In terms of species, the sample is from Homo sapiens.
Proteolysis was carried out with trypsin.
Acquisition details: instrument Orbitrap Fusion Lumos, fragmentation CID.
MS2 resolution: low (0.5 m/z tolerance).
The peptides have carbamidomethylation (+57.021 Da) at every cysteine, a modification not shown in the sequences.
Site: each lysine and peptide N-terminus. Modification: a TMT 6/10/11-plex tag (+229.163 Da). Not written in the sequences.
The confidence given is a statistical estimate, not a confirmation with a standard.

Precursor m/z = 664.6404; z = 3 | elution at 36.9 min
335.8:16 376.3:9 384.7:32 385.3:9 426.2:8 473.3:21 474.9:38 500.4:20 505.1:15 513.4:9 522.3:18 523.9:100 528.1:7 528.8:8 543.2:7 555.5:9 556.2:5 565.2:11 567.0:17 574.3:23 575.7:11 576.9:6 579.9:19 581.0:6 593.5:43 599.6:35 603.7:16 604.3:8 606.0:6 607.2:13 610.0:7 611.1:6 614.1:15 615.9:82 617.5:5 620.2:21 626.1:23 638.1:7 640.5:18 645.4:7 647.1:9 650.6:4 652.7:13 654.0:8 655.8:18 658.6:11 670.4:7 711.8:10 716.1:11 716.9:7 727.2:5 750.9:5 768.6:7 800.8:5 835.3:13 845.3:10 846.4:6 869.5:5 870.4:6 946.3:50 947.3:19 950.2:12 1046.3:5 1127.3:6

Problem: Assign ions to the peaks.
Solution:
376.3,y1
384.7,y5++
474.9,y7-H3PO4++
513.4,b9-H2O++
522.3,b9++
523.9,y7++
543.2,y2
574.3,y8++
614.1,y3
670.4,y5-H3PO4
845.3,b7
846.4,b7 M+1
946.3,b8
947.3,b8 M+1
1046.3,y7

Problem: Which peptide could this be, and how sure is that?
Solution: GGDSIGETPT[+79.9663]PGAS[+79.9663]K (0.99)

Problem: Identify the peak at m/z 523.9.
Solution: m/z 523.9 is identified as y7++, representing the last 7 residues (PTPGASK), charge 2+.